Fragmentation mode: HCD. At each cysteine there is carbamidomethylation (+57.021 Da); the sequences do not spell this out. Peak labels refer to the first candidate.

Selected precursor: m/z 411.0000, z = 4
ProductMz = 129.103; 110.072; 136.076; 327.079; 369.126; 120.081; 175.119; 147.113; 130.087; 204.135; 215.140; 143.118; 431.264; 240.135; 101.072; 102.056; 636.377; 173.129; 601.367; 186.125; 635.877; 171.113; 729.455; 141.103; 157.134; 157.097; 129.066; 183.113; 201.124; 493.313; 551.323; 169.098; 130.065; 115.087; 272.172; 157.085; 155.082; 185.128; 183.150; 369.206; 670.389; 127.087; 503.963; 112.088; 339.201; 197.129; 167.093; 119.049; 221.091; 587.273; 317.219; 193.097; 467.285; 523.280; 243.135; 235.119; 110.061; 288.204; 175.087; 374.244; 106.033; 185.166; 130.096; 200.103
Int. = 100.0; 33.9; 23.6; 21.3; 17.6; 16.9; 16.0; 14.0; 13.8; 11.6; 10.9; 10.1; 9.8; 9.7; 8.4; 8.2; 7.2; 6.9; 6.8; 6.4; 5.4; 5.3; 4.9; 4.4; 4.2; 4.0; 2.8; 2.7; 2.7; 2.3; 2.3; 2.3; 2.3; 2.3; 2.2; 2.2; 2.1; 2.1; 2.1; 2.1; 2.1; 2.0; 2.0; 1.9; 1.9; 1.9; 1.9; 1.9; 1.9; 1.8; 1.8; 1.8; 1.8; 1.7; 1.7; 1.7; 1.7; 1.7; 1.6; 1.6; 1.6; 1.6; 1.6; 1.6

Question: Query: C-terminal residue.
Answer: K = lysine.

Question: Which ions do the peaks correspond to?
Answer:
mz,ion
147.113,y1 +K
204.135,y2 +G
317.219,y3 +L
374.244,y4 +G
431.264,y5 +G
601.367,y7 +AV
729.455,y8 +K
493.313,y11^2 +GAK
635.877,y14^2 +GLD
243.135,b2 +LE
129.103,y1-18
130.087,y1-17
186.125,y2-18
215.140,a2
102.056,immonium E
636.377,y14^2+i

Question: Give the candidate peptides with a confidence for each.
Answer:
- LEKGLDGAKKAVGGLGK - near certain, 99%

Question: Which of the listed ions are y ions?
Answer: y1, y2, y3, y4, y5, y7, y8, y11 and y14.

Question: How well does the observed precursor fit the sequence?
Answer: Theoretical m/z 410.9978; mass error +5.3 ppm.

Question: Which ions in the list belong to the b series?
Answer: b2.